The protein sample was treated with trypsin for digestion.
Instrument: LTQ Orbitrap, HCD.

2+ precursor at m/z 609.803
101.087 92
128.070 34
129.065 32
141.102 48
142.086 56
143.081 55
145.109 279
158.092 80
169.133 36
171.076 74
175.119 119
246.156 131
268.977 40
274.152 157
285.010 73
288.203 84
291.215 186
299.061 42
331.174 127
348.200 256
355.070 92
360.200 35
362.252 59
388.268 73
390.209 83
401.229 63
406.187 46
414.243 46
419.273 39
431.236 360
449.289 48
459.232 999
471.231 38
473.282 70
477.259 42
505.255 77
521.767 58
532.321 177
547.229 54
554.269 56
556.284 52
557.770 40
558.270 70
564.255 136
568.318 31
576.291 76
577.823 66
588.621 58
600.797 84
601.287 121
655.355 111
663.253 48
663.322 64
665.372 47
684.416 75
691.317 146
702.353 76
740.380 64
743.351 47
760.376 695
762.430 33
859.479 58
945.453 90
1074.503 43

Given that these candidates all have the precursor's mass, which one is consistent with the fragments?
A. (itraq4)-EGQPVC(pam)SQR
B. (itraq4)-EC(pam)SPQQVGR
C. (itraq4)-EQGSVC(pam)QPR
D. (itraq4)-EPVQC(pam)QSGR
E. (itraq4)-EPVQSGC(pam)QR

(itraq4)-EGQPVC(pam)SQR, option A. The b and y ions that match come to 11 for A, 3 for B, 5 for C, 3 for D and 3 for E.

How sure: 90%
Peak labels:
m/z 145.109: whole tag
m/z 158.092: y1-NH3
m/z 175.119: y1
m/z 246.156: a1
m/z 274.152: b1
m/z 331.174: b2
m/z 390.209: y3
m/z 431.236: a3
m/z 459.232: b3
m/z 547.229: y4-NH3
m/z 556.284: b4
m/z 564.255: y4
m/z 600.797: parent-H2O 2+
m/z 601.287: parent-NH3 2+
m/z 655.355: b5
m/z 663.322: y5
m/z 743.351: y6-NH3
m/z 760.376: y6
m/z 945.453: y8